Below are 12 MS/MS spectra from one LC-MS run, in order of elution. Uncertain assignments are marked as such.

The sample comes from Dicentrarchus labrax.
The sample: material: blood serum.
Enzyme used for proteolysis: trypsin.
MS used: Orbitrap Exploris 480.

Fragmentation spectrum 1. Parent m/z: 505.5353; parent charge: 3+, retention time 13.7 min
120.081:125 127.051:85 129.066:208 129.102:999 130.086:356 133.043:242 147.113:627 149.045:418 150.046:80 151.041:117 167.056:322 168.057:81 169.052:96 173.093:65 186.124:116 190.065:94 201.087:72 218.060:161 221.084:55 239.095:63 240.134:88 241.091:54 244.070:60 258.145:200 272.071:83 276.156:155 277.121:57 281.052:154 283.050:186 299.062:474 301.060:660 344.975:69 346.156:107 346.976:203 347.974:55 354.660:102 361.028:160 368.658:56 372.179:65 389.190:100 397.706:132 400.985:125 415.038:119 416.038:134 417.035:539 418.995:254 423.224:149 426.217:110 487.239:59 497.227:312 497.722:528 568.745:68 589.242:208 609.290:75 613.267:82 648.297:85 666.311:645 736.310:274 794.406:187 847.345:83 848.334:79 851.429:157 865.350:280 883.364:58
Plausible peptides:
* EC[+57.0215]AEENC[+57.0215]SMQ[+0.9840]KK - 0.15
* EC[+57.0215]AEEN[+0.9840]C[+57.0215]SMQKK - 0.15
Too few site-determining ions to place the modification firmly.
Assigned peaks, taking the likeliest candidate:
- 129.102: y1-H2O
- 130.086: y1-NH3
- 133.043: imm C(cam)
- 147.113: y1
- 272.071: b2-H2O
- 568.745: y9-H2O^2+
- 613.267: y10^2+

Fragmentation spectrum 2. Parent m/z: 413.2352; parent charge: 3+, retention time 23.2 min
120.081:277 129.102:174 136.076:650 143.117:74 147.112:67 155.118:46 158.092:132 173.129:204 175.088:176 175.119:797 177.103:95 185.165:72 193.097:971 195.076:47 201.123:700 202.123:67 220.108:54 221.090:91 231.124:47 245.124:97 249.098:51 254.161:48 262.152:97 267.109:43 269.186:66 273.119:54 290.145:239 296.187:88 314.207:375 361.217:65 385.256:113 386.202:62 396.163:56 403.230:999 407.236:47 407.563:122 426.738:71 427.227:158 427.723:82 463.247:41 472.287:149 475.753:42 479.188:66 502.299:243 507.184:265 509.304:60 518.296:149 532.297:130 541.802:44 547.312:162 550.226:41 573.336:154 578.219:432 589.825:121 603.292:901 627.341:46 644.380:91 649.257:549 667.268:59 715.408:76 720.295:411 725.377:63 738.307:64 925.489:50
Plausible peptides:
* RRPPGW[+15.9949]SPLR - 0.70
* RRPP[+15.9949]GWSPLR - 0.05
Too few site-determining ions to place the modification firmly.
Assigned peaks, taking the likeliest candidate:
- 158.092: y1-NH3
- 175.119: y1
- 254.161: b4^2+
- 296.187: b2-NH3
- 385.256: y3
- 407.236: p-H2O^3+
- 407.563: p-NH3^3+
- 427.227: b7^2+
- 463.247: y8^2+
- 472.287: y4
- 475.753: b8^2+
- 532.297: b9^2+
- 547.312: b5-NH3
- 925.489: y8

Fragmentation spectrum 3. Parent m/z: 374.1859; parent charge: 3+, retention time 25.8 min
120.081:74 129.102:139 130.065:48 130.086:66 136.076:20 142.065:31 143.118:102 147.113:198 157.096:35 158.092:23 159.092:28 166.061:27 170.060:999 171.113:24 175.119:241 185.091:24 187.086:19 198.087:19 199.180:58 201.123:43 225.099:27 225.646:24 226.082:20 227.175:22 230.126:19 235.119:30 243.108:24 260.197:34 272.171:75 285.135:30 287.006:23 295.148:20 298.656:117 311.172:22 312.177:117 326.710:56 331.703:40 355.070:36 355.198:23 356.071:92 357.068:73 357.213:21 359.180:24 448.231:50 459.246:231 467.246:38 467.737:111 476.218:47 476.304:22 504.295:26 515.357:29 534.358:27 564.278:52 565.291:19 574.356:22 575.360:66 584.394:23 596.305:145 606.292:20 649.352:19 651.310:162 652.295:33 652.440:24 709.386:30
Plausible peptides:
* WQN[-17.0265]IHFHR - 0.55
* WQ[-17.0265]NIHFHR - 0.15
Too few site-determining ions to place the modification firmly.
Assigned peaks, taking the likeliest candidate:
- 120.081: imm F
- 158.092: y1-NH3
- 159.092: imm W
- 175.119: y1
- 230.126: y3^2+
- 295.148: y2-NH3
- 298.656: y4^2+
- 312.177: y2
- 355.198: y5^2+
- 459.246: y3
- 467.737: y7^2+
- 596.305: y4
- 709.386: y5

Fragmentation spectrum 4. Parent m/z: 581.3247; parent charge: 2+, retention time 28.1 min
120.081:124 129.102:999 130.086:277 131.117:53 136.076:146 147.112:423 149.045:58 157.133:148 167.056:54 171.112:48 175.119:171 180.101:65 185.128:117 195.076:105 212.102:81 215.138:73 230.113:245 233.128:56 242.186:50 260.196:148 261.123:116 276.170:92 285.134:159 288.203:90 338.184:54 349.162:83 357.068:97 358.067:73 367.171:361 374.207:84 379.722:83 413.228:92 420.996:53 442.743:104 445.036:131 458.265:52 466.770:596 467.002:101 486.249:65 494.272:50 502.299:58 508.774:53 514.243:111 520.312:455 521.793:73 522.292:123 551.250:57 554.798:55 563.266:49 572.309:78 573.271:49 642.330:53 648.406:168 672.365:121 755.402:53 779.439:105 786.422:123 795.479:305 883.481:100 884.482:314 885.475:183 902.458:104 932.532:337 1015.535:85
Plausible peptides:
* TQHFKPYLK - 0.99
Assigned peaks:
- 120.081: imm F
- 129.102: y1-H2O
- 130.086: y1-NH3
- 136.076: imm Y
- 147.112: y1
- 212.102: b2-H2O
- 230.113: b2
- 233.128: internal-PY-CO
- 242.186: y2-H2O
- 260.196: y2
- 261.123: internal-PY
- 276.170: internal-FK
- 285.134: internal-HF
- 349.162: b3-H2O
- 367.171: b3
- 374.207: internal-PYL
- 413.228: internal-HFK
- 466.770: y7^2+
- 502.299: y4-H2O
- 514.243: b4
- 520.312: y4
- 642.330: b5
- 648.406: y5
- 795.479: y6
- 932.532: y7
- 1015.535: b8

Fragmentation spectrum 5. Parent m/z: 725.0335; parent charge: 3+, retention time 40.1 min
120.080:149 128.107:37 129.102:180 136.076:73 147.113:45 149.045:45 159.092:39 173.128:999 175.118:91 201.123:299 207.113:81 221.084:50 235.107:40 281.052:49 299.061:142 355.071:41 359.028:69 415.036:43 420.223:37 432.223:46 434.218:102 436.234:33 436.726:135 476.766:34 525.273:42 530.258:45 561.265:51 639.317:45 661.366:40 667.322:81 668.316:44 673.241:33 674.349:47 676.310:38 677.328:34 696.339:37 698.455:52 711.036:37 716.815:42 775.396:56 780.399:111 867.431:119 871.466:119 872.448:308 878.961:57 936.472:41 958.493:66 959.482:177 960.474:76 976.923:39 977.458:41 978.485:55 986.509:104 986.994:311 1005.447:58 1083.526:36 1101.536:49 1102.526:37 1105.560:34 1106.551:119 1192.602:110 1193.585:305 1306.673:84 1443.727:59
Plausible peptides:
* TVTDNKAHISFSPTLEQQ[+0.9840]R - 0.50
* TVTDNKAHISFSPTLEQ[+0.9840]QR - 0.45
Too few site-determining ions to place the modification firmly.
Assigned peaks, taking the likeliest candidate:
- 120.080: imm F
- 173.128: a2
- 175.118: y1
- 201.123: b2
- 207.113: internal-SF-CO
- 235.107: internal-SF
- 432.223: y3
- 434.218: b8^2+
- 436.726: y7^2+
- 525.273: b10-H2O^2+
- 561.265: y4
- 674.349: y5
- 775.396: y6
- 867.431: b8
- 872.448: y7
- 878.961: y15^2+
- 936.472: y16^2+
- 959.482: y8
- 978.485: y17-NH3^2+
- 986.994: y17^2+
- 1106.551: y9
- 1193.585: y10
- 1306.673: y11
- 1443.727: y12

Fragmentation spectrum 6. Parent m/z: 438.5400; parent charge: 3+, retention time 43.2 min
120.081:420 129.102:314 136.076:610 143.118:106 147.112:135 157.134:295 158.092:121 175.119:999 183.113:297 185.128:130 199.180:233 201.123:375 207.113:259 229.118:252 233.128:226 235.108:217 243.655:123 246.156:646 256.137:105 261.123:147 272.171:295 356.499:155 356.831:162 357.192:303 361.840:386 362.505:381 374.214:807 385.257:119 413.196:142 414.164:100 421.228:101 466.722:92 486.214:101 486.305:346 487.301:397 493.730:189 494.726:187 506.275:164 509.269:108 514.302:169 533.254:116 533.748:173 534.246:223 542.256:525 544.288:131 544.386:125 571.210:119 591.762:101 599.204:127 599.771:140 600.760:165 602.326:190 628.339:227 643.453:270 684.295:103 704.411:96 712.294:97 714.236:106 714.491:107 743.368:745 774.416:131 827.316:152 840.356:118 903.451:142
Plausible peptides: unknown

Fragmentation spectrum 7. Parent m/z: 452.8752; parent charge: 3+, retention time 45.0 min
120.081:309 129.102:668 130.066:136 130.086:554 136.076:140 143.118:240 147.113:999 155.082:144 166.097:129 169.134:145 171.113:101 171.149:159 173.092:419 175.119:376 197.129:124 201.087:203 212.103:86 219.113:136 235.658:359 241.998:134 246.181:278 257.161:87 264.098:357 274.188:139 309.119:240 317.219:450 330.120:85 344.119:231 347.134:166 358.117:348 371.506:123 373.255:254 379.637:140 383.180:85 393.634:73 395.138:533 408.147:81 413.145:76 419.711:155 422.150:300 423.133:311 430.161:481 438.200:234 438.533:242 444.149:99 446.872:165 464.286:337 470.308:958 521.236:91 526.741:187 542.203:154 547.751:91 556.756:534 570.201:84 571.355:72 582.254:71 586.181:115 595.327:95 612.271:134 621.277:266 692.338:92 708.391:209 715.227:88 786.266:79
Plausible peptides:
* AEAFEEATPVVR with a calcium ion in place of two protons (+37.947 Da); the site is not settled - 0.90
Assigned peaks:
- 120.081: imm F
- 173.092: a2
- 175.119: y1
- 201.087: b2
- 235.658: y4^2+
- 257.161: y2-NH3
- 274.188: y2
- 373.255: y3
- 446.872: p-H2O^3+
- 470.308: y4
- 571.355: y5
- 715.227: b6
- 786.266: b7

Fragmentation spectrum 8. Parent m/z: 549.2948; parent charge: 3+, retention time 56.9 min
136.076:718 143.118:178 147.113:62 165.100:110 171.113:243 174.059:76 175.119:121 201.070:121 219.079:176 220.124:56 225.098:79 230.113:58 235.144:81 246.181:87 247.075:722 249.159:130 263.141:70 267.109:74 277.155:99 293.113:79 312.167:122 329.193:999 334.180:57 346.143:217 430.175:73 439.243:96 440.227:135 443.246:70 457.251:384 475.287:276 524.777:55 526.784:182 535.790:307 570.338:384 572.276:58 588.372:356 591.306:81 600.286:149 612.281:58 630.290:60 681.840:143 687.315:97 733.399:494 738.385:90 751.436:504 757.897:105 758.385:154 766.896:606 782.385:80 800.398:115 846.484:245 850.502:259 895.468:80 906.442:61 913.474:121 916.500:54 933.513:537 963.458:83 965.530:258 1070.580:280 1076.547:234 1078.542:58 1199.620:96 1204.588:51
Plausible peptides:
* LGLYEHSLYLQPGR - 0.75
Assigned peaks:
- 136.076: imm Y
- 143.118: a2
- 165.100: y3^2+
- 171.113: b2
- 175.119: y1
- 225.098: internal-HS
- 267.109: internal-EH
- 277.155: y5-NH3^2+
- 293.113: internal-YE
- 312.167: y3-NH3
- 329.193: y3
- 430.175: internal-YEH
- 439.243: y4-H2O
- 440.227: y4-NH3
- 457.251: y4
- 526.784: y9-H2O^2+
- 535.790: y9^2+
- 570.338: y5
- 591.306: y10-H2O^2+
- 681.840: y11^2+
- 733.399: y6
- 738.385: y12^2+
- 757.897: y13-H2O^2+
- 758.385: y13-NH3^2+
- 766.896: y13^2+
- 782.385: b7-H2O
- 800.398: b7
- 846.484: y7
- 895.468: b8-H2O
- 913.474: b8
- 916.500: y8-NH3
- 933.513: y8
- 1070.580: y9
- 1076.547: b9
- 1199.620: y10

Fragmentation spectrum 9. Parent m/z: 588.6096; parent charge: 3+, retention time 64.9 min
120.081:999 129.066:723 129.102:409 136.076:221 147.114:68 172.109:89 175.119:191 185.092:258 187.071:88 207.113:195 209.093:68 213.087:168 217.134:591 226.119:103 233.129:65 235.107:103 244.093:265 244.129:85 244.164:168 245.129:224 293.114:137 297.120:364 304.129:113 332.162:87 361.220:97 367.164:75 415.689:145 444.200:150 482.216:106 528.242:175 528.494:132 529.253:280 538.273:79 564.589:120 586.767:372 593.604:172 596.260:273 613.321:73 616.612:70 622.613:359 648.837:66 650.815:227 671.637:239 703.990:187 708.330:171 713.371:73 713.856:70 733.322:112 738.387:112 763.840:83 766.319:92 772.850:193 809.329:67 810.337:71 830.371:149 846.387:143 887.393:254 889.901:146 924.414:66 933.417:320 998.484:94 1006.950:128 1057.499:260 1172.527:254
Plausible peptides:
* DKNTC[+57.0215]FPYTVYMPK - 0.40
Assigned peaks:
- 120.081: imm F
- 129.102: y1-H2O
- 136.076: imm Y
- 147.114: y1
- 226.119: b2-H2O
- 244.129: b2
- 244.164: y2
- 538.273: y4
- 738.387: y6
- 766.319: b6
- 998.484: y8

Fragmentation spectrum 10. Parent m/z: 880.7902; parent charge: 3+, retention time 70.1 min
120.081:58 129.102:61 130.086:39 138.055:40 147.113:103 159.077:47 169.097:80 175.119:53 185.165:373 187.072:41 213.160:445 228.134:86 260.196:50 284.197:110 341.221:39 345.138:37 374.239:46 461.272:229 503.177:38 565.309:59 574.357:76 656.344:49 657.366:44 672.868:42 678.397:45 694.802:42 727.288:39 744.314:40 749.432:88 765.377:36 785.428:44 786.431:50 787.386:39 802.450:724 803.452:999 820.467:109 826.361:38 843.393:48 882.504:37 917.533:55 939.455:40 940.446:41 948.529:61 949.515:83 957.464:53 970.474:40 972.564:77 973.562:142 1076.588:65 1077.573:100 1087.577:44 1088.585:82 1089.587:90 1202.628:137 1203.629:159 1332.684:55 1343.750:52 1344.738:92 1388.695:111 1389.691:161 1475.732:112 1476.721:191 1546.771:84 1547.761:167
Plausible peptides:
* GAVIQC[+57.0215]VNQPAASPAVQ[+0.9840]QAAIQVYR - 0.50
* GAVIQC[+57.0215]VNQPAASPAVQQ[+0.9840]AAIQVYR - 0.30
Too few site-determining ions to place the modification firmly.
Assigned peaks, taking the likeliest candidate:
- 175.119: y1
- 228.134: b3
- 284.197: internal-AVI
- 341.221: b4
- 565.309: y4
- 672.868: y12^2+
- 678.397: y5
- 749.432: y6
- 803.452: y7-NH3
- 820.467: y7
- 948.529: y8
- 970.474: b9
- 1077.573: y9
- 1344.738: y12
- 1546.771: b16-NH3

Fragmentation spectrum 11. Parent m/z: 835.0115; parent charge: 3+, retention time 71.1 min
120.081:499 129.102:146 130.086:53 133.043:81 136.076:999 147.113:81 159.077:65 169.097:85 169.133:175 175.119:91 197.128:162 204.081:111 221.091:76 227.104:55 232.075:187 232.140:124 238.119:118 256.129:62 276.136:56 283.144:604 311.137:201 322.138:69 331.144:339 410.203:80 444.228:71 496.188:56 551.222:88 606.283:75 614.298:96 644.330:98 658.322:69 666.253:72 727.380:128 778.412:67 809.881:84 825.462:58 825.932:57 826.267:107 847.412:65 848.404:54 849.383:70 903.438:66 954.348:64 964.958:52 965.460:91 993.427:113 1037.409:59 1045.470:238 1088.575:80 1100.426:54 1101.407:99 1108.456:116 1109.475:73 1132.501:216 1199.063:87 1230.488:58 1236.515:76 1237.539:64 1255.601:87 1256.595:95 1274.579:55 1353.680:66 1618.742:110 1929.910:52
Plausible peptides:
* DNDKYDGNC[+57.0215]ALQDGSGWWMNR with an M+1 precursor - 0.85
Assigned peaks:
- 133.043: imm C(cam)
- 136.076: imm Y
- 175.119: y1
- 606.283: y4
- 849.383: y6
- 993.427: y8
- 1108.456: y9
- 1236.515: y10

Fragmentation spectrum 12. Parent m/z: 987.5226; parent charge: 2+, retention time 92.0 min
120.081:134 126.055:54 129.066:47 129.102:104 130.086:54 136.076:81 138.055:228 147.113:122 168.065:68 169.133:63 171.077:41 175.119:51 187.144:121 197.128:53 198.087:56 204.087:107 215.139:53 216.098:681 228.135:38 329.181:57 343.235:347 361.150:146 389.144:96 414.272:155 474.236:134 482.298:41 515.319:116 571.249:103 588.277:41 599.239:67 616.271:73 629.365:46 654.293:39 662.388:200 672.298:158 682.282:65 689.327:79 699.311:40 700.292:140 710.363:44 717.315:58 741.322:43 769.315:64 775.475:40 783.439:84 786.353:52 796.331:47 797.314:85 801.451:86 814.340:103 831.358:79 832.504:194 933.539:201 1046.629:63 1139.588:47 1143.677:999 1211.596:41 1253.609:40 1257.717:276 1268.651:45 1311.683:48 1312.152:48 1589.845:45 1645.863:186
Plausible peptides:
* TNIGN[-17.0265]AYNPLTGIFTAPVK - 0.70
Assigned peaks:
- 120.081: imm F
- 129.102: y1-H2O
- 130.086: y1-NH3
- 136.076: imm Y
- 147.113: y1
- 169.133: internal-PV-CO
- 187.144: internal-LT-CO
- 197.128: internal-PV
- 198.087: b2-H2O
- 215.139: internal-LT
- 216.098: b2
- 228.135: internal-NI
- 329.181: b3
- 343.235: y3
- 389.144: internal-GN[-17.0265]AY
- 414.272: y4
- 482.298: internal-PLTGI
- 515.319: y5
- 629.365: y12^2+
- 662.388: y6
- 689.327: a7
- 699.311: b7-H2O
- 700.292: b7-NH3
- 717.315: b7
- 775.475: y7
- 814.340: b8-NH3
- 831.358: b8
- 832.504: y8
- 933.539: y9
- 1046.629: y10
- 1143.677: y11
- 1257.717: y12
- 1645.863: y16